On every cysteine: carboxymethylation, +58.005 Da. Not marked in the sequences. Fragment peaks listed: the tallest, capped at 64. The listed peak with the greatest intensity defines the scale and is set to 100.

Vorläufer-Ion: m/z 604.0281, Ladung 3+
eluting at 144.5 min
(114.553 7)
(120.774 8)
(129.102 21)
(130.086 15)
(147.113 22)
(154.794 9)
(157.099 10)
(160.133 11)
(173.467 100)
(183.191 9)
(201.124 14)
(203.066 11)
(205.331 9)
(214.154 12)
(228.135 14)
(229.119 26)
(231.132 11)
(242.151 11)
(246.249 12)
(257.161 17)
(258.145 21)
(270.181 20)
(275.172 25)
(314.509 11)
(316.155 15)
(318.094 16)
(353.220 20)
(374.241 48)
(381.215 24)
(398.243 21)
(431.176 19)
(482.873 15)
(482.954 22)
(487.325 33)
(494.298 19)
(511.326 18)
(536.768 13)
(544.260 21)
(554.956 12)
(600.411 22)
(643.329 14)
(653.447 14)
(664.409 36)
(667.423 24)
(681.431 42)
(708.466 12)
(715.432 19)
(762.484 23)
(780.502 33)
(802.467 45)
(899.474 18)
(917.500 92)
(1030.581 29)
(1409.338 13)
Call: QIGVLLGVLDSDIIVQK - secure
Modified residues: none | Theoretical neutral mass: 1809.0612 Da | Precursor error: +0.7 ppm | Share of listed intensity explained: 66% | Taxon: Homo sapiens | Neutral mass: 1809.062 Da
What each peak is: 147.113 (y1 +K), 275.172 (y2 +Q), 374.241 (y3 +V), 487.325 (y4 +I), 600.411 (y5 +I), 715.432 (y6 +D), 802.467 (y7 +S), 917.500 (y8 +D), 1030.581 (y9 +L), 242.151 (b2 +QI), 398.243 (b4 +GV), 511.326 (b5 +L), 681.431 (b7 +LG), 780.502 (b8 +V), 129.102 (y1-H2O), 130.086 (y1-NH3), 257.161 (y2-H2O), 258.145 (y2-NH3), 381.215 (b4-NH3), 494.298 (b5-NH3), 664.409 (b7-NH3), 762.484 (b8-H2O), 214.154 (a2), 157.099 (GV internal), 201.124 (LD-CO internal), 203.066 (DS internal), 228.135 (VQ internal), 229.119 (LD internal), 270.181 (IGV internal), 318.094 (DSD internal), 431.176 (LDSD internal)

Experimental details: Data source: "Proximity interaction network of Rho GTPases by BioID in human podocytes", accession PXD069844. Sample from Homo sapiens. The sample: material: immortalized podocytes, streptavidin pulldown. Cleavage enzyme: trypsin. Which instrument? Orbitrap Fusion.